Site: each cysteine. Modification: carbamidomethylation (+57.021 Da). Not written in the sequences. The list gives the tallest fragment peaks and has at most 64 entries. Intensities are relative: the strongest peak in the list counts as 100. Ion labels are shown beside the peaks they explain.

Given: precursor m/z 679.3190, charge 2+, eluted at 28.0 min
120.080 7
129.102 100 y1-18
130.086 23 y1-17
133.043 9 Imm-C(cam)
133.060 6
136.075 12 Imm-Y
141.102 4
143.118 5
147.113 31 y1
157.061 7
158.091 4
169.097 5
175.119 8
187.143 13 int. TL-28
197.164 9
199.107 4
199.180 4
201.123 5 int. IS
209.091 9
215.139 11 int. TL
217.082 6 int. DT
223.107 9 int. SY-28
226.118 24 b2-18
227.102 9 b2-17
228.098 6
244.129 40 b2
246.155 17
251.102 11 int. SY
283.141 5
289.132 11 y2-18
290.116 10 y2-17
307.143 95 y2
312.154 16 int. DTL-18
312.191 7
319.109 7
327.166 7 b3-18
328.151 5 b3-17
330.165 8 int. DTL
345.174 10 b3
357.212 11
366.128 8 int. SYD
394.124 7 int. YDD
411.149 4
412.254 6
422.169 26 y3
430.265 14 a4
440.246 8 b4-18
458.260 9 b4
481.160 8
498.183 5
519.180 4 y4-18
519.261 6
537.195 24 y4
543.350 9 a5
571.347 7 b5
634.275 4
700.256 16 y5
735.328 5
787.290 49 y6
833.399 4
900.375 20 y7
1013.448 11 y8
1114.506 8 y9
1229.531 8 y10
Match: KDTLISYDDCK (99%)
Chemical formula: C57H92N14O22S
Calculated mass: 1356.6231 Da
Precursor mass error: +0.2 ppm
Matched intensity: 80%
Protein match: Type IV secretion system protein (pilX11, B1VJ56)
Location: 48-58
Precursor neutral mass: 1356.623 Da
Residues whose order the peaks leave open: none

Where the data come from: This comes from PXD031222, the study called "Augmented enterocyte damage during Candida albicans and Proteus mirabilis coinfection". The study covers Candida albicans and Proteus mirabilis HI4320. Experimental condition: strain: HI4320; medium: KBM cell culture medium; treatment: none (unconditioned medium); time: 5 h. The enzyme used for digestion was trypsin. Data were collected on Q Exactive HF.